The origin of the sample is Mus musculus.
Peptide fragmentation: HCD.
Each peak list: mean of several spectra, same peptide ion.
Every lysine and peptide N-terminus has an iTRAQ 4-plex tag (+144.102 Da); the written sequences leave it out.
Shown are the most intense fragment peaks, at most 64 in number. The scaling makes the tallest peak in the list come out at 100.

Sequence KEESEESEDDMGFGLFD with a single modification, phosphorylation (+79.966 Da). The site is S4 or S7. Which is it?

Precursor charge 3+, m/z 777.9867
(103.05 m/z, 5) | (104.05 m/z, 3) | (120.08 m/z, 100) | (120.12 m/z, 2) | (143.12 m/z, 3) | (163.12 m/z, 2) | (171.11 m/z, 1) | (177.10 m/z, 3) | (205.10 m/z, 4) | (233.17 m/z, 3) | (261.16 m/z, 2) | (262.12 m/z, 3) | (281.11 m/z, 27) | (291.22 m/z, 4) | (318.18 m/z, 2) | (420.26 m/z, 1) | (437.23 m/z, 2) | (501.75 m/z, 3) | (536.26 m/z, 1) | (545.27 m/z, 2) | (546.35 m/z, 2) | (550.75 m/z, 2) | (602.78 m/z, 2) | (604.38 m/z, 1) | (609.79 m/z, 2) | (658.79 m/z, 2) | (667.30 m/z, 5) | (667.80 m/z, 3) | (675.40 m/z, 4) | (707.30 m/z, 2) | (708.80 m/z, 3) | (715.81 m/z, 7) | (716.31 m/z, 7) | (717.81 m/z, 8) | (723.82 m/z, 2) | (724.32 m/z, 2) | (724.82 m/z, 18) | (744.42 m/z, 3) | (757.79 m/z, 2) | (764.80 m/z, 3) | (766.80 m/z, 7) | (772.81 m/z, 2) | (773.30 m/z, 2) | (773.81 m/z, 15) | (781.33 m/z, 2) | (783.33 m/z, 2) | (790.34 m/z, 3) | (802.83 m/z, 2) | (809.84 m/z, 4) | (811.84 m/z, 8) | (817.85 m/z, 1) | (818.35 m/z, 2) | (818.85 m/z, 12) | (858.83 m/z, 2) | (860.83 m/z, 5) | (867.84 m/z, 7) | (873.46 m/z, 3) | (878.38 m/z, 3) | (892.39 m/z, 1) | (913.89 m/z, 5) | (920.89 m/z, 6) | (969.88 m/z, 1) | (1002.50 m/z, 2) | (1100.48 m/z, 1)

The position is S4, as in KEES(ph)EESEDDMGFGLFD. Evidence: b6 2+ at 550.75 and b6 at 1100.48. Fits S4. Does not fit S7.

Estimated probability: 99%
What each peak is: {"y2": 281.11, "b2": 546.35, "b3": 675.40, "b6": 1100.48, "b6 2+": 550.75, "b8 2+": 658.79, "b9 2+": 716.31, "b10 2+": 773.81, "b12 2+": 867.84, "b14 2+": 969.88, "b4-H3PO4": 744.42, "b5-H3PO4": 873.46, "b5-H3PO4 2+": 437.23, "b6-H3PO4": 1002.50, "b6-H3PO4 2+": 501.75, "b7-H3PO4 2+": 545.27, "b8-H3PO4 2+": 609.79, "b9-H3PO4 2+": 667.30, "b9-H2O 2+": 707.30, "b10-H3PO4 2+": 724.82, "b10-H2O 2+": 764.80, "b11-H3PO4 2+": 790.34, "b12-H3PO4 2+": 818.85, "b12-H2O 2+": 858.83, "b13-H3PO4 2+": 892.39, "b14-H3PO4 2+": 920.89, "internal GL-CO": 143.12, "internal GL": 171.11, "internal GF-CO": 177.10, "internal GF": 205.10, "internal LF-CO": 233.17, "internal LF": 261.16, "internal GFG": 262.12, "internal FGL": 318.18, "imm. M": 104.05, "imm. F": 120.08, "b9-H3PO4 2+ isotope": 667.80}